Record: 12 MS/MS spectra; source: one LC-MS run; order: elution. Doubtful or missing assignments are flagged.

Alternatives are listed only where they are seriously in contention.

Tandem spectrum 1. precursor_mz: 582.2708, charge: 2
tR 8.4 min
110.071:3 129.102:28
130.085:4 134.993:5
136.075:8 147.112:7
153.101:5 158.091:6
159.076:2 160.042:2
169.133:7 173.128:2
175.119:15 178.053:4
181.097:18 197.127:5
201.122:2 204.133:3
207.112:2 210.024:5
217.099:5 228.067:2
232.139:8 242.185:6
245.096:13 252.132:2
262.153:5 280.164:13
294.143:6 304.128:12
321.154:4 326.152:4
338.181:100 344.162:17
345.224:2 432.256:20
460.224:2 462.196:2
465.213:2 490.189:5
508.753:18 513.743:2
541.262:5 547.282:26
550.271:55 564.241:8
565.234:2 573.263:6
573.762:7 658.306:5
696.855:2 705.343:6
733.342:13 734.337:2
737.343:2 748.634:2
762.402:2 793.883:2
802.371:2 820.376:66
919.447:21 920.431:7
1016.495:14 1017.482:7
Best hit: M[Oxidation]PVSE[Carbamidomethyl]DSLGR
Estimated confidence: fair
Lower-ranked matches: none
Ions assigned: y7 (820.376); prec-CH4SO++ (550.271); y5 (547.282); y8 (919.447); y4 (432.256); b2-CH4SO (181.097); y9++ (508.753); b3 (344.162); y1 (175.119); y9 (1016.495); b3-CH4SO (280.164); b2 (245.096); y6 (733.342); y2 (232.139); prec-NH3++ (573.762); internal PV-CO (169.133); y1-NH3 (158.091); prec-H2O++ (573.263); internal PV (197.127); a2 (217.099); b3-H2O (326.152); y3 (345.224); y8++ (460.224); y7-H2O (802.371); internal SL-CO (173.128); internal SL (201.122)

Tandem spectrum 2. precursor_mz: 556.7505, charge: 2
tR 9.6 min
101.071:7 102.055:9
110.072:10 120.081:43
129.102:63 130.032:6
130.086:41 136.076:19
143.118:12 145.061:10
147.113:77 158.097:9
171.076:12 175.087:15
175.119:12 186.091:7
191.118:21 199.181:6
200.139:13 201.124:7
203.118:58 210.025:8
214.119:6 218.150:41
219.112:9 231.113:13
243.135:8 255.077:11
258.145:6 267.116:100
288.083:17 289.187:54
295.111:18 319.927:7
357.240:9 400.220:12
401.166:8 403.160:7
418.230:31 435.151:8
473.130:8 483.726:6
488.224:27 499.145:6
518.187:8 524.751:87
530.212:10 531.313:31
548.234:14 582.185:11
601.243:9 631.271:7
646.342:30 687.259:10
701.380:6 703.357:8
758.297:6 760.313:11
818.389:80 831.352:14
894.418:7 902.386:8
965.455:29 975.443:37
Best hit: M[Oxidation]FD[Carbamidomethyl]DLEAAK
Estimated confidence: tentative
Lower-ranked matches: M[Oxidation]FDD[Carbamidomethyl]LEAAK - speculative
Ions assigned under the best match: a2 (267.116); prec-CH4SO++ (524.751); y7 (818.389); y1 (147.113); y1-H2O (129.102); y3 (289.187); immonium F (120.081); y1-NH3 (130.086); y2 (218.150); y5 (531.313); y4 (418.230); y6 (646.342); y8 (965.455); b2 (295.111); internal D[Carbamidomethyl]D (288.083); prec-NH3++ (548.234); b7-CH4SO (831.352); b2-CH4SO (231.113); y2-H2O (200.139); y4-H2O (400.220); b6-CH4SO (760.313); b4 (582.185); internal D[Carbamidomethyl]DLE (530.212); immonium E (102.055); b8-CH4SO (902.386); internal LE (243.135); b4-CH4SO (518.187); internal D[Carbamidomethyl]DL (401.166); internal FD[Carbamidomethyl]D (435.151); b3-CH4SO (403.160); b5-CH4SO (631.271); y2-NH3 (201.124)

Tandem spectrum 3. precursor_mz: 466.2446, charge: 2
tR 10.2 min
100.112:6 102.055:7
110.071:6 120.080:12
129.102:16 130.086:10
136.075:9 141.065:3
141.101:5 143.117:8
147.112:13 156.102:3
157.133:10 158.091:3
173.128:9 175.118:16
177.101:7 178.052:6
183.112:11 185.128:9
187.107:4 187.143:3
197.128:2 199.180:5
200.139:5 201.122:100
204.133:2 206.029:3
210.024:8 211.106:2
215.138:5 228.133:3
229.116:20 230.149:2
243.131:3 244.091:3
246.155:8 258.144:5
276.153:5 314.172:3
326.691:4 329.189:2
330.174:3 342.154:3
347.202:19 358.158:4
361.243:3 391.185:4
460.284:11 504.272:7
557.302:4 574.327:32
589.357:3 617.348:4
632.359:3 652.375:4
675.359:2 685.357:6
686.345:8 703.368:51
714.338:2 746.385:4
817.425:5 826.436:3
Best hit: LDENITAR
Estimated confidence: tentative
Lower-ranked matches: DLENLTAR - speculative
Ions assigned under the best match: a2 (201.122); y6 (703.368); y5 (574.327); b2 (229.116); y3 (347.202); y1 (175.118); y4 (460.284); y6-NH3 (686.345); y2 (246.155); immonium E (102.055); y6-H2O (685.357); internal NI-CO (200.139); internal IT (215.138); y5-NH3 (557.302); b3 (358.158); y1-NH3 (158.091); internal EN (244.091); internal NI (228.133); internal IT-CO (187.143); y3-NH3 (330.174); internal IT-H2O (197.128); b2-H2O (211.106); y3-H2O (329.189)

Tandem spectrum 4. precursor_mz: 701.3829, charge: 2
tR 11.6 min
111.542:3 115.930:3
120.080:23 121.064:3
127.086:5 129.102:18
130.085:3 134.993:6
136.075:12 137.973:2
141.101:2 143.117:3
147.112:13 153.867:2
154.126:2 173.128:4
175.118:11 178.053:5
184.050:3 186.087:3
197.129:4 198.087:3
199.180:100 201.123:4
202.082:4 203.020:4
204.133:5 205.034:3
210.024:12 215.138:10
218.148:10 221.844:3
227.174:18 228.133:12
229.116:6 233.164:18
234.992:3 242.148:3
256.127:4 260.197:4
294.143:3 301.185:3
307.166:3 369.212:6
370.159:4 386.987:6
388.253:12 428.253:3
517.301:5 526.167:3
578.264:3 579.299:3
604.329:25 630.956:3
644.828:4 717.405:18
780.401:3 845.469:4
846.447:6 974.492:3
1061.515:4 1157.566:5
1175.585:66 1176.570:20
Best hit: LIGGSQQ[Deamidated]ISEGLAK
Estimated confidence: tentative
Lower-ranked matches: LIGGSQ[Deamidated]QISEGLAK - speculative
Ions assigned under the best match: a2 (199.180); y12 (1175.585); y6 (604.329); y7 (717.405); y1-H2O (129.102); b2 (227.174); y1 (147.112); y4 (388.253); internal IGG (228.133); y2 (218.148); y8 (846.447); y5 (517.301); y12-H2O (1157.566); internal GGS (202.082); y2-NH3 (201.123); y13++ (644.828); b5 (428.253); internal GLA (242.148); y1-NH3 (130.085); y12-H2O++ (579.299)

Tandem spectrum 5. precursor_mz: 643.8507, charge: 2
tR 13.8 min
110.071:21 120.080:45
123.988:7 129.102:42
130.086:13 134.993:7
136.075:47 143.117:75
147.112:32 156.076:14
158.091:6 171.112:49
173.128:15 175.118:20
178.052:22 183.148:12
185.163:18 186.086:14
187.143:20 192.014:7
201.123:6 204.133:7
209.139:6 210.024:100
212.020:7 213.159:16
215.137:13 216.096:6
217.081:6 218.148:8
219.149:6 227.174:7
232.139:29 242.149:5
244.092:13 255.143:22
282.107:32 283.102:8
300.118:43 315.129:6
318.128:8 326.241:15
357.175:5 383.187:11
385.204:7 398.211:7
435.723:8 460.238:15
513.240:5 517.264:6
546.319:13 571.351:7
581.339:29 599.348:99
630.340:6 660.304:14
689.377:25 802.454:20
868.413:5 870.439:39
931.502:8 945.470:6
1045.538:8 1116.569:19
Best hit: AVANEIE[Methyl]NTLAK
Estimated confidence: good
Lower-ranked matches: none
Ions assigned: a2 (143.117); b2 (171.112); y1-H2O (129.102); y1 (147.112); y6 (689.377); y7 (802.454); y10 (1116.569); y1-NH3 (130.086); y5 (546.319); y8 (931.502); y2 (218.148); y9 (1045.538); internal ANE (315.129); y2-NH3 (201.123); b3 (242.149); internal NEI (357.175)

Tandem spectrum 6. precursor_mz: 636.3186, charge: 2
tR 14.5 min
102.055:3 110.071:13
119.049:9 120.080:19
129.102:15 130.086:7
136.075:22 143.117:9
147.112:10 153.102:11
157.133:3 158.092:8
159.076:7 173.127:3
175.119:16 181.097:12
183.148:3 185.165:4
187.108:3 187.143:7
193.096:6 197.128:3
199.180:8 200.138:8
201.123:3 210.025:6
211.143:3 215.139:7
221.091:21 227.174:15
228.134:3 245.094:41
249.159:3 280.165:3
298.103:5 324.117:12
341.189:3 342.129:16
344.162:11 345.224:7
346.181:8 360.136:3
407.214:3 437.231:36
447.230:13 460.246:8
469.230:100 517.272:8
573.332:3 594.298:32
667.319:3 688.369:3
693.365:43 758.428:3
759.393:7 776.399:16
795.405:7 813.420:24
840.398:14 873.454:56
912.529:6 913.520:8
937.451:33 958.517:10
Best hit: YGIPM[Oxidation]VFTGNR picked at isotope +1
Estimated confidence: firm
Lower-ranked matches: none
Ions assigned: y8++ (469.230); y8-CH4SO (873.454); y6 (693.365); internal PM[Oxidation] (245.094); y8-CH4SO++ (437.231); y8 (937.451); y5 (594.298); immonium Y (136.075); b2 (221.091); immonium F (120.080); y1 (175.119); y7-CH4SO (776.399); y7 (840.398); y4 (447.230); internal PM[Oxidation]V (344.162); y3 (346.181); y1-NH3 (158.092); internal TG (159.076); a2 (193.096); internal IP-CO (183.148); internal IP (211.143)

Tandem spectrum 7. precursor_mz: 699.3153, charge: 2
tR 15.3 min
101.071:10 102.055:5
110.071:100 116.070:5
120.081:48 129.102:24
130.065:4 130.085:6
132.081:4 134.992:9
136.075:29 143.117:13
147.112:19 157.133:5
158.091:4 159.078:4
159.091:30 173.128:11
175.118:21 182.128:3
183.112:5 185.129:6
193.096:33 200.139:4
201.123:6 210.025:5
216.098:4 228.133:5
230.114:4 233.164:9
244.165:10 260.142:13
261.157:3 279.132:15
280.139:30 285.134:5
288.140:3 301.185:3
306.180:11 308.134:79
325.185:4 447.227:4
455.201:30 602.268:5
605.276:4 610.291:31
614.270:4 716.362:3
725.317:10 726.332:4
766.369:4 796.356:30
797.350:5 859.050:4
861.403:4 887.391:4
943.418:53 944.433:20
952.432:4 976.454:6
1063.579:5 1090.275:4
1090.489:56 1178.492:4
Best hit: [Formyl]-AAHFFADYANSR
Estimated confidence: good
Lower-ranked matches: none
Ions assigned: immonium H (110.071); b3 (308.134); y9 (1090.489); y8 (943.418); immonium F (120.081); y5 (610.291); a3 (280.139); y7 (796.356); b4 (455.201); immonium Y (136.075); y1 (175.118); y6 (725.317); internal HF (285.134); b5 (602.268); y10-H2O++ (605.276); y4 (447.227); y1-NH3 (158.091)

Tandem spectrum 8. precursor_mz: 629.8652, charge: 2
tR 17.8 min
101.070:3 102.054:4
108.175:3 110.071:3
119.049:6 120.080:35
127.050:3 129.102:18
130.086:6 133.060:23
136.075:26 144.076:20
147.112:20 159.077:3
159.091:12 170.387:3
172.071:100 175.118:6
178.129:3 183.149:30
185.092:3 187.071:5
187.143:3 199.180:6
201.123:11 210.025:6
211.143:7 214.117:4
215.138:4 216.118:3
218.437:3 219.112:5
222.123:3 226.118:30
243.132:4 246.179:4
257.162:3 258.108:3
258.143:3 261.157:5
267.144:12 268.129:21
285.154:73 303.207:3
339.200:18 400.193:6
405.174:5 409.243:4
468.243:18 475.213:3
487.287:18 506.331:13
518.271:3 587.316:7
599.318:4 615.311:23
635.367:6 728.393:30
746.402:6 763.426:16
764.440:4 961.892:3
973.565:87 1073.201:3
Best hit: NGIPIQEFLVK picked at isotope +1
Estimated confidence: firm
Lower-ranked matches: none
Ions assigned: b2 (172.071); y8 (973.565); b3 (285.154); immonium F (120.080); internal PIQEFL (728.393); internal IP-CO (183.149); internal PIQEF (615.311); b3-NH3 (268.129); a2 (144.076); y1 (147.112); internal PIQ (339.200); internal PIQE (468.243); y1-H2O (129.102); y8++ (487.287); y6 (763.426); y4 (506.331); b3-H2O (267.144); internal IP (211.143); y1-NH3 (130.086); y5 (635.367); y6-NH3 (746.402); internal FL (261.157); internal QEF (405.174); immonium E (102.054); y2 (246.179); immonium Q (101.070); internal QE (258.108); a3 (257.162)

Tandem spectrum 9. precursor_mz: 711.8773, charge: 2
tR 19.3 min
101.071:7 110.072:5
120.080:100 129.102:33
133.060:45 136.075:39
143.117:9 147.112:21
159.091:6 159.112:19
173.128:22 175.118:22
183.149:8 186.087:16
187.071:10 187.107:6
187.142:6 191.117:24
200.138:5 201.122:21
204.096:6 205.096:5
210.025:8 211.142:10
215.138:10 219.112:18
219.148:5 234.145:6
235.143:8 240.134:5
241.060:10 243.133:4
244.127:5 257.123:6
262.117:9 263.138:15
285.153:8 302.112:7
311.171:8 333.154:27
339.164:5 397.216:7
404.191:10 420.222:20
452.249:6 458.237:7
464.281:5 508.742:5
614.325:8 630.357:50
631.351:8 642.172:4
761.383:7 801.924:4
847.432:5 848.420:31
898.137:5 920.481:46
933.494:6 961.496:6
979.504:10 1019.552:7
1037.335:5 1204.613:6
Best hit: FANAVFE[Methyl]PLWSK
Estimated confidence: good
Lower-ranked matches: none
Ions assigned: immonium F (120.080); y5 (630.357); y7 (920.481); y1-H2O (129.102); b3 (333.154); a2 (191.117); y1 (147.112); y3 (420.222); b2 (219.112); b4 (404.191); internal NAV (285.153); y8 (1019.552); immonium W (159.091); internal ANA (257.123); y2 (234.145)

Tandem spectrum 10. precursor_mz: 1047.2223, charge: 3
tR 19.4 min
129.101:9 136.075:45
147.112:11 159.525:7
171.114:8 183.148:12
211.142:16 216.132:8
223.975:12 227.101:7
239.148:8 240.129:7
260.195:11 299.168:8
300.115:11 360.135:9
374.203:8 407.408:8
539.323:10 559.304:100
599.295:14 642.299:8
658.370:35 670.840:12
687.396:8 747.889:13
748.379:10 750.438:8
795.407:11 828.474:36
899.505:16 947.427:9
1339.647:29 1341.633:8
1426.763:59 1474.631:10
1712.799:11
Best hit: KQPSPVITETEEPLYPTSELAGIVPSDLK picked at isotope +1
Estimated confidence: good
Lower-ranked matches: none
Ions assigned: y5 (559.304); y14 (1426.763); immonium Y (136.075); y8 (828.474); y6 (658.370); b12 (1339.647); internal PL (211.142); y9 (899.505); internal PTSELA (599.295); internal PL-CO (183.148); internal PSD (300.115); y2 (260.195); y1 (147.112); y15++ (795.407); y1-H2O (129.101); internal ETE (360.135); b2-H2O (239.148); internal PLY (374.203); b7 (750.438); b2-NH3 (240.129); internal EP (227.101)

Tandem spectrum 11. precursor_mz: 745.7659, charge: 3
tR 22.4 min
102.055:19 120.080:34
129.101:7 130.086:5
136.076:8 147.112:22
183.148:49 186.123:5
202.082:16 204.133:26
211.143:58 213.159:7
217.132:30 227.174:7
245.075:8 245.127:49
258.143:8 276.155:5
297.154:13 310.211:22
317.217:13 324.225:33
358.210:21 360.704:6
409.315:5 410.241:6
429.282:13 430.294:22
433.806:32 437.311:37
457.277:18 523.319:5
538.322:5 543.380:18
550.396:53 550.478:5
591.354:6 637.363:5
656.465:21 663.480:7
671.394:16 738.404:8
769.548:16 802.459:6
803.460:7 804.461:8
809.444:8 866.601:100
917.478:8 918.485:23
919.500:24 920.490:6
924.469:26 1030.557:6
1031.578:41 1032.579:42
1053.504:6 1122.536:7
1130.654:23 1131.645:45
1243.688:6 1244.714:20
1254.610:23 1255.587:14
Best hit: LPAQLNTADESNIPLIIIIGK picked at isotope +2
Estimated confidence: firm
Lower-ranked matches: none
Ions assigned: y8 (866.601); b2 (211.143); internal PLIII (550.396); a2 (183.148); internal IPLI (437.311); internal IPL (324.225); y8++ (433.806); b9 (924.469); y2 (204.133); b12 (1254.610); y1 (147.112); y4 (430.294); y6 (656.465); immonium E (102.055); y5 (543.380); y7 (769.548); internal PAQ (297.154); y3 (317.217); b8 (809.444); b7 (738.404); b11-H2O (1122.536); internal PLIIII (663.480); y1-H2O (129.101); b4 (410.241); b10 (1053.504); b6 (637.363); y1-NH3 (130.086); b5 (523.319); y2-H2O (186.123)

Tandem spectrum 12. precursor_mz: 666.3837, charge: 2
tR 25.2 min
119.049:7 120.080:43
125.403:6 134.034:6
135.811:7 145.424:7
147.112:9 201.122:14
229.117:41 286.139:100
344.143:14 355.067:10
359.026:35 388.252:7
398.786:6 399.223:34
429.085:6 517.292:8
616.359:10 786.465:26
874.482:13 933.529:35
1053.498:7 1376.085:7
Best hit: [Formyl]-SLGLFGIVELQK
Estimated confidence: fair
Lower-ranked matches: S[Formyl]LGLFGIVELQK - speculative
Ions assigned under the best match: b3 (286.139); immonium F (120.080); b2 (229.117); y8 (933.529); b4 (399.223); y7 (786.465); a2 (201.122); y5 (616.359); y1 (147.112); y4 (517.292); y3 (388.252)

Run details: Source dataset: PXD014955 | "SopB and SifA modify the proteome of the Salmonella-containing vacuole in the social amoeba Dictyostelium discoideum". The study's record names Dictyostelium discoideum and Salmonella enterica subsp. enterica serovar Typhimurium str. 14028S. Sample details: fraction: gel slice 5. Proteins were cut into peptides with trypsin. Instrument: Q Exactive (fragmentation by HCD).